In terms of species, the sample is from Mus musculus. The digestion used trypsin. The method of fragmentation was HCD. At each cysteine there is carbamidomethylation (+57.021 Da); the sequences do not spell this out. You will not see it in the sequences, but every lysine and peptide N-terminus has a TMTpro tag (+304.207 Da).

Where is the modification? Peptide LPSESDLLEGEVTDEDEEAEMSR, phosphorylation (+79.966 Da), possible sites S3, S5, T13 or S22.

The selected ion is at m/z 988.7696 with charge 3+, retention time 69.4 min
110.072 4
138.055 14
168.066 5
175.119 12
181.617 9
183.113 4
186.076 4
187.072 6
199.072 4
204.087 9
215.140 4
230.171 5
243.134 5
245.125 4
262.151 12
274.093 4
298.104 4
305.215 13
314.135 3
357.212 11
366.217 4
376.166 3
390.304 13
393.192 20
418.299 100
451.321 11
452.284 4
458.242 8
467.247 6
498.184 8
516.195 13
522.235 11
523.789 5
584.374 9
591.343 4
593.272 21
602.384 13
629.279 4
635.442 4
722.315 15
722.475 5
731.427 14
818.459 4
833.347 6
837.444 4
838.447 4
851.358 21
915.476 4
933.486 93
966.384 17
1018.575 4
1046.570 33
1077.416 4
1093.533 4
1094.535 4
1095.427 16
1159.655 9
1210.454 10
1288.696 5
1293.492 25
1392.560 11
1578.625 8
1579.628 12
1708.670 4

On the basis of b6+ at 933.486, b7+ at 1046.570 and b8+ at 1159.655, the site that fits is T13, not S5. On the basis of y3+ at 393.192, y5+ at 593.272 and y7+ at 851.358, the site that fits is T13, not S22. The observation of b4+ at 731.427, b6+ at 933.486 and b7+ at 1046.570 is consistent with T13 and inconsistent with S3. T13 carries the modification: LPSESDLLEGEVT[Phospho]DEDEEAEMSR.

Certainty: 99%
Matched peaks:
y1+: 175.119
int EG: 187.072
int LE-CO: 215.140
int LE: 243.134
y2-NH3+: 245.125
y2+: 262.151
intact tag: 305.215
int PSE: 314.135
y3-NH3+: 376.166
a1+: 390.304
y3+: 393.192
b1+: 418.299
int PSESD: 516.195
y4+: 522.235
b3-H2O+: 584.374
y5+: 593.272
b3+: 602.384
int PSESDL: 629.279
y6+: 722.315
b4+: 731.427
b5+: 818.459
y7-H2O+: 833.347
y7+: 851.358
b6-H2O+: 915.476
b6+: 933.486
y8+: 966.384
a7+: 1018.575
b7+: 1046.570
y9-H2O+: 1077.416
y9+: 1095.427
b8+: 1159.655
y10+: 1210.454
b9+: 1288.696
y11-H3PO4+: 1293.492
y12-H3PO4+: 1392.560
y14-H3PO4+: 1578.625
y14-H3PO4+ iso1: 1579.628